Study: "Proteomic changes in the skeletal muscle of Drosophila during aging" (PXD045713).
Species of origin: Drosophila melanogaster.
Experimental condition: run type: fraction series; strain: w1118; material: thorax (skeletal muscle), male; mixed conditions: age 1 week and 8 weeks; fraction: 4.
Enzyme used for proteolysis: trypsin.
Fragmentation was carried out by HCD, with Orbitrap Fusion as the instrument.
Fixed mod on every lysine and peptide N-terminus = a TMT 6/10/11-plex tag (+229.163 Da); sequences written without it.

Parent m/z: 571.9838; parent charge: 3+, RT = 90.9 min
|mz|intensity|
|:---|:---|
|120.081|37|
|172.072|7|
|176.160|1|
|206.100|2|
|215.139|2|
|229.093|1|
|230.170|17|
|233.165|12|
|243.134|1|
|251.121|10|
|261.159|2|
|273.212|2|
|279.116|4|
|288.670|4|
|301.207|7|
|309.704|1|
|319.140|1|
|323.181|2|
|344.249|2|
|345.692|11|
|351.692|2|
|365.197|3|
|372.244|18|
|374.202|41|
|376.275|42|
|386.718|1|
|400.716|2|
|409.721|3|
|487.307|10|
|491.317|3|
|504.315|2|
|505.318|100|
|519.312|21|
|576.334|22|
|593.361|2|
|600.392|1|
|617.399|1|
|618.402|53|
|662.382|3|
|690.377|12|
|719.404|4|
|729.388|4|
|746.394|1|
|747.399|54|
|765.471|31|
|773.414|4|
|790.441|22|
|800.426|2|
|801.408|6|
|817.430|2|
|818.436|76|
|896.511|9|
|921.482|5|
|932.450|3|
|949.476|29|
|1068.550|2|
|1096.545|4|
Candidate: AAFGNGAMFIEK
How sure: 99%
Close rivals: none in contention
PTMs: only the fixed ones | Formula: C73[13C]8H126N16[15N]2O20S | Error: -1.7 ppm | Share of listed intensity explained: 88% | Bonds covered: 11 of 11 | Protein match: Pyruvate carboxylase (Pcb, Q0E9E2) | Residues: 228-239 | Neutral mass: 1712.930 Da
Assignments: 505.318 y2; 818.436 b7; 747.399 b6; 618.402 y3; 376.275 y1; 120.081 immonium F; 765.471 y4; 949.476 b8; 576.334 b4; 790.441 a7; 519.312 b3; 372.244 b2; 230.170 whole tag; 233.165 internal-FI-CO; 690.377 b5; 487.307 y2-H2O; 251.121 internal-MF-CO; 896.511 y5; 172.072 internal-GN; 301.207 b1; 801.408 b7-NH3; 921.482 a8; 719.404 a6; 1096.545 b9; 279.116 internal-MF; 729.388 b6-H2O; 932.450 b8-NH3; 491.317 a3; 662.382 a5; 344.249 a2; 1068.550 a9; 261.159 internal-FI; 273.212 a1; 215.139 internal-IE-CO; 800.426 b7-H2O; 319.140 internal-FGN; 229.093 internal-GNG; 243.134 internal-IE; 309.704 y3 2+; 600.392 y3-H2O